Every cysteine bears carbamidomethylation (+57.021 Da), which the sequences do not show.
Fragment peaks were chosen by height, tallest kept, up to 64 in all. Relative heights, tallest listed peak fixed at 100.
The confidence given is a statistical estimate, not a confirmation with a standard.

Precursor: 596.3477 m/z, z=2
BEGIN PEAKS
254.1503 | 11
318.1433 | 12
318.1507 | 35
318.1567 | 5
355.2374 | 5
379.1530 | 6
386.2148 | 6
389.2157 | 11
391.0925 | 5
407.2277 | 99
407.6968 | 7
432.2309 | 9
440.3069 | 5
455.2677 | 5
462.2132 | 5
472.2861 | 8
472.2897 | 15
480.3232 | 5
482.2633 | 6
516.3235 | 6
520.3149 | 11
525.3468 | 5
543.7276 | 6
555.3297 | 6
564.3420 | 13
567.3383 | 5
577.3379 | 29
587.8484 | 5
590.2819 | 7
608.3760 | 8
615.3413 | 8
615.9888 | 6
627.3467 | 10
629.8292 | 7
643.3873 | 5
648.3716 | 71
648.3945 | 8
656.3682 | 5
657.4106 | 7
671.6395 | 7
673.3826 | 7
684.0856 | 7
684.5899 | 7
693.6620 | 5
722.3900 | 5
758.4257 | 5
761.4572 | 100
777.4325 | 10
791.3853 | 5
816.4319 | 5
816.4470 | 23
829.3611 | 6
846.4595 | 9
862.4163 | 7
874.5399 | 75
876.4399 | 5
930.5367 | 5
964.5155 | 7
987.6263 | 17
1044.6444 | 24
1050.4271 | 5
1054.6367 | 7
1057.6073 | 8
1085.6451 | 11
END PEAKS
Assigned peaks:
| m/z | ion |
|---|---|
| 254.15 | b3-64 |
| 318.15 | b3 |
| 355.24 | int(LLAG) |
| 389.22 | y3-18 |
| 407.23 | y3 |
| 520.31 | y4 |
| 564.34 | prec-64(2+) |
| 577.34 | y5 |
| 608.38 | b7-64 |
| 648.37 | y6 |
| 761.46 | y7 |
| 874.54 | y8 |
| 987.63 | y9 |
| 1044.64 | y10 |
First choice: M[Oxidation]GLLLAGLPYK (confidence 0.99)
Theoretical neutral mass: 1190.6733 Da
Intensity explained: 59%
Cleavages seen: 8 of 10
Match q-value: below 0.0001
Source protein: Beta-ketoadipyl-CoA thiolase (pcaF, A0A3M7TBN2)
Neutral mass: 1190.681 Da
Order not shown by the fragments: P9-K11

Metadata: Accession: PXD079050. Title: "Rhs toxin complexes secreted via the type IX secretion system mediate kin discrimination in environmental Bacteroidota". This sample is of Chryseobacterium nematophagum origin. Conditions of this sample: material: culture supernatant (secreted proteins); time: overnight culture; extract: TCA precipitation. Proteolysis: trypsin. Instrument for these spectra: timsTOF HT.